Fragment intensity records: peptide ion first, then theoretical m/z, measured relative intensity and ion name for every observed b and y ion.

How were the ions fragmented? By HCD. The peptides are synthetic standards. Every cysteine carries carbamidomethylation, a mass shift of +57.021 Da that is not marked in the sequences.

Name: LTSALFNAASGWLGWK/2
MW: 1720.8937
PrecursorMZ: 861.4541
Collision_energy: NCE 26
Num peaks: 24
147.113 140 y1
215.139 130 b2
302.171 30 b3
333.192 80 y2
373.208 400 b4
390.214 320 y3
486.292 270 b5
503.298 170 y4
633.361 60 b6
689.377 60 y5
746.398 270 y6
747.404 140 b7
818.441 100 b8
833.430 619 y7
889.478 30 b9
904.468 639 y8
975.505 460 y9
976.510 230 b10
1089.548 899 y10
1219.611 80 b12
1236.616 999 y11
1332.695 30 b13
1349.700 230 y12
1507.769 90 y14

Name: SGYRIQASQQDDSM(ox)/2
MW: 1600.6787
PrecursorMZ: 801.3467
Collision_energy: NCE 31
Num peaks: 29
145.061 20 b2
166.053 889 y1
253.085 999 y2
308.124 20 b3
368.112 180 y3
388.706 20 b7 2+
432.222 20 b8 2+
464.225 330 b4
483.139 210 y4
496.251 30 b9 2+
560.281 50 b10 2+
577.309 240 b5
611.198 240 y5
617.794 30 b11 2+
675.308 40 b12 2+
705.368 799 b6
718.824 30 b13 2+
739.256 80 y6
776.405 669 b7
826.288 110 y7
863.437 420 b8
897.325 90 y8
991.496 559 b9
1025.384 20 y9
1119.554 460 b10
1138.468 10 y10
1234.581 370 b11
1349.608 509 b12
1436.640 180 b13

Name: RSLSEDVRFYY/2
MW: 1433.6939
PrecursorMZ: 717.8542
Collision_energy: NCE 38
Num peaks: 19
182.081 50 y1
244.140 30 b2
287.153 10 b5 2+
345.145 90 y2
357.224 20 b3
444.257 30 b4
472.251 200 b8 2+
545.786 20 b9 2+
573.299 110 b5
627.317 60 b10 2+
648.314 50 y4
688.326 999 b6
747.382 829 y5
787.394 100 b7
862.409 50 y6
991.452 30 y7
1078.484 90 y8
1191.568 70 y9
1278.600 110 y10

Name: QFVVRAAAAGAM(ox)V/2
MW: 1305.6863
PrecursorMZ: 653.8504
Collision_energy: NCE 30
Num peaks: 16
118.086 100 y1
265.122 999 y2
276.134 220 b2
336.159 120 y3
375.203 150 b3
393.180 260 y4
464.217 160 y5
486.275 320 b10 2+
521.793 260 b11 2+
772.446 200 b7
843.484 410 b8
914.521 480 b9
932.498 210 y10
971.542 350 b10
1031.567 370 y11
1042.579 839 b11

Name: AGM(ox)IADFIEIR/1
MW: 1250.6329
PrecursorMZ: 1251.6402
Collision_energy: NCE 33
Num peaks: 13
175.119 290 y1
276.101 30 b3
288.203 500 y2
389.185 20 b4
417.246 40 y3
460.222 10 b5
530.330 40 y4
575.249 10 b6
677.398 999 y5
722.318 20 b7
792.425 60 y6
863.462 30 y7
976.546 70 y8

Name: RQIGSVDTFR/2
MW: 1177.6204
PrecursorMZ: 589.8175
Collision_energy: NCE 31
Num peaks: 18
175.119 363 y1
285.167 30 b2
322.187 45 y2
398.251 30 b3
423.235 999 y3
429.227 30 b8 2+
455.272 30 b4
502.762 30 b9 2+
538.262 30 y4
542.305 30 b5
641.373 76 b6
724.362 15 y6
756.400 954 b7
781.384 76 y7
857.448 151 b8
894.468 151 y8
1004.516 151 b9
1022.527 257 y9

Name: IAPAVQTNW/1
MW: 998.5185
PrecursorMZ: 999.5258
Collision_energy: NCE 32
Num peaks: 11
185.128 80 b2
205.097 180 y1
282.181 250 b3
319.140 380 y2
353.218 480 b4
420.188 170 y3
452.287 460 b5
548.246 340 y4
580.345 230 b6
647.315 100 y5
815.405 999 y7